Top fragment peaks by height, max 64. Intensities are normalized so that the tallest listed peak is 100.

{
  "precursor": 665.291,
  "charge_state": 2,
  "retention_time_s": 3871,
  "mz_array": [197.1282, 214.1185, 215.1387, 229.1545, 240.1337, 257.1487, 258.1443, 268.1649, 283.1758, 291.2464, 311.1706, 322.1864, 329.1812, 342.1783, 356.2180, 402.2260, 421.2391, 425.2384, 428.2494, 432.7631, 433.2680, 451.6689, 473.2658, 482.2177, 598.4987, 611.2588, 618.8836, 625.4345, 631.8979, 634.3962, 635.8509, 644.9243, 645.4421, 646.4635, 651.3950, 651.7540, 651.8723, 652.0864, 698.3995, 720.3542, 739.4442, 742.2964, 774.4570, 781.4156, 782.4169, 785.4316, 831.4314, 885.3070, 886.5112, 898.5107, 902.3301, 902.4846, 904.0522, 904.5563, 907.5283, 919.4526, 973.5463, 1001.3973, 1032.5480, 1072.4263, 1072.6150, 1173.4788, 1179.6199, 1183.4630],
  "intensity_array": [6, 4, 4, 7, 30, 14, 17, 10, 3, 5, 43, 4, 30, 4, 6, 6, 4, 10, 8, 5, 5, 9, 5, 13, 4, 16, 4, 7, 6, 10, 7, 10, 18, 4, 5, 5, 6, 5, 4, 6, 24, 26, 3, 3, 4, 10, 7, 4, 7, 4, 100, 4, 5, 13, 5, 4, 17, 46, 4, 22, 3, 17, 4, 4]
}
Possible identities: {"(carb)-LTAVC(cam)MEC(cam)FR": 0.99}
Mods: carbamylation on the N-terminus, carbamidomethylation on C5 and carbamidomethylation on C8; Molecular formula: C54H88N16O17S3; Share of listed intensity explained: 55%; From protein: Thymidine kinase, cytosolic (TK1, P04183); Taxon: Homo sapiens; Measured neutral mass: 1328.567 Da; Residues whose order the peaks leave open: F9-R10
Fragment matches: 240.1337 is b2-H2O, 258.1443 is b2, 311.1706 is b3-H2O, 322.1864 is y2, 329.1812 is b3, 428.2494 is b4, 451.6689 is y6++, 482.2177 is y3, 611.2588 is y4, 742.2964 is y5, 885.3070 is y6-NH3, 902.3301 is y6, 1001.3973 is y7, 1072.4263 is y8, 1173.4788 is y9

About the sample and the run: Organism(s): Homo sapiens. Sample details: strain: BT-474; material: cultured breast cancer cells; extract: full proteome, hydrophilic strong anion exchange fractionation; fraction: 6. The digestion used trypsin. Fragmented by HCD.